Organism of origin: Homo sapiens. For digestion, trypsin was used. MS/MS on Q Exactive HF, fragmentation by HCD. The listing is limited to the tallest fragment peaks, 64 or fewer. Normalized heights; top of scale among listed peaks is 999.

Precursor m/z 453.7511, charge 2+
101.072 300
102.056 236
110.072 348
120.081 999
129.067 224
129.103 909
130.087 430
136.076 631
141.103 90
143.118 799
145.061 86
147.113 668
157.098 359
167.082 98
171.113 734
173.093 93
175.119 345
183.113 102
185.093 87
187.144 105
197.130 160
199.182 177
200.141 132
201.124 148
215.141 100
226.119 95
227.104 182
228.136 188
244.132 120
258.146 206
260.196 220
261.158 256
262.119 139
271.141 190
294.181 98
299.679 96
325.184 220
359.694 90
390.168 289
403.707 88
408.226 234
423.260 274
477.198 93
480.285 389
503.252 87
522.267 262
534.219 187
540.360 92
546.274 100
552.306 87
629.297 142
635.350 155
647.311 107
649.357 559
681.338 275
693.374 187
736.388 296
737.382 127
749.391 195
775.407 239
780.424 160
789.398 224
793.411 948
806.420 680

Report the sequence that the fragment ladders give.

The 2+ precursor ion, m/z 453.7511, has neutral mass 905.488 Da.

We read the y series from the C-terminus, starting from water plus a proton (19.018):
y1 147.113: +128.095 = K
y2 260.196: +113.083 = L/I
y3 423.260: +163.064 = Y
y4 552.306: +129.046 = E
y5 649.357: +97.051 = P
y6 736.388: +87.031 = S
y7 793.411: +57.023 = G
Difference between MH+ and the last y ion: 113.08 = L/I

b series read N-terminus first; origin at a proton (1.007):
b2 171.113: +170.106 = a gap that may be A + V, or G + L/I (this step gives no order)
b3 258.146: +87.033 = S
b? 647.311: +389.165 = a gap (residues unknown)
Going from the last b ion to the whole peptide (MH+ minus water): 241.17 = a gap that may be K + L/I (this step gives no order)

Peptide match IGSPEYIK; calc. mass 905.486 Da. These steps cannot tell L from I.

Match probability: 0.99
Marked peaks:
147.113: y1
260.196: y2
423.260: y3
552.306: y4
649.357: y5
325.184: y5^2
736.388: y6
793.411: y7
171.113: b2
258.146: b3
647.311: b6
129.103: y1-18
130.087: y1-17
359.694: y6-18^2
775.407: y7-18
629.297: b6-18
143.118: a2
390.168: int. PEY
477.198: int. SPEY
503.252: int. PEYI
102.056: imm E
136.076: imm Y